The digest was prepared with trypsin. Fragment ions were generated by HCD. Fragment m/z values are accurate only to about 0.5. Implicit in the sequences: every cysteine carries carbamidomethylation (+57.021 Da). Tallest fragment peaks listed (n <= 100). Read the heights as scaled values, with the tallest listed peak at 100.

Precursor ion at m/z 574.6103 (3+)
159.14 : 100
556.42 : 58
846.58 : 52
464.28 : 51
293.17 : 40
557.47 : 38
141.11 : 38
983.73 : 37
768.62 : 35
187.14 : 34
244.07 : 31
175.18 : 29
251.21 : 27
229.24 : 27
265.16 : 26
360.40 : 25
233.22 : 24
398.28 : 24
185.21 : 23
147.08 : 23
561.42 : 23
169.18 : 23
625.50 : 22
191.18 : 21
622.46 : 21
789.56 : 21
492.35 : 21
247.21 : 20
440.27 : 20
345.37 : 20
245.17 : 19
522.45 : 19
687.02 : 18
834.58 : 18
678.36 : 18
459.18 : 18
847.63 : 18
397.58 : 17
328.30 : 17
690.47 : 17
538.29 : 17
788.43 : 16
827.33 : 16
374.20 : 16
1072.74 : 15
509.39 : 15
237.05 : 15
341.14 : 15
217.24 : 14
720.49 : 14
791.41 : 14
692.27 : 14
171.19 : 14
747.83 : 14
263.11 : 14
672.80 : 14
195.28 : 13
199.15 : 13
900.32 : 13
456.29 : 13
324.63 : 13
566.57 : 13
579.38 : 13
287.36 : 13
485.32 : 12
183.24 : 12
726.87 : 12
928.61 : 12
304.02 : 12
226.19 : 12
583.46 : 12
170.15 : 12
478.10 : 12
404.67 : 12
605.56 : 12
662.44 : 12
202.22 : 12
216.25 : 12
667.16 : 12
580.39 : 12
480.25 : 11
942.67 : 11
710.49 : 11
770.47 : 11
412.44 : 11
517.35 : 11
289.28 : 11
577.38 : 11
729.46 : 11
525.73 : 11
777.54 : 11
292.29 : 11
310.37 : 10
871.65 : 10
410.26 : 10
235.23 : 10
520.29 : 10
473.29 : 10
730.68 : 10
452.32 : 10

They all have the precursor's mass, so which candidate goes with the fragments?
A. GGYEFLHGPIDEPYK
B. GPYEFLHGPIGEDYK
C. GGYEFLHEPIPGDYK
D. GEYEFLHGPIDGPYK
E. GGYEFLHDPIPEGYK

Option D.

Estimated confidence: 99%
Assignments: 147.08 [y1+], 159.14 [a2+], 187.14 [b2+], 310.37 [y2+], 464.28 [y4+], 492.35 [y9++], 579.38 [y5+], 622.46 [y11++], 687.02 [y12++], 692.27 [y6+], 768.62 [y13++], 788.43 [b14++], 789.56 [y7+], 846.58 [y8+], 847.63 [y8+ M+1], 983.73 [y9+]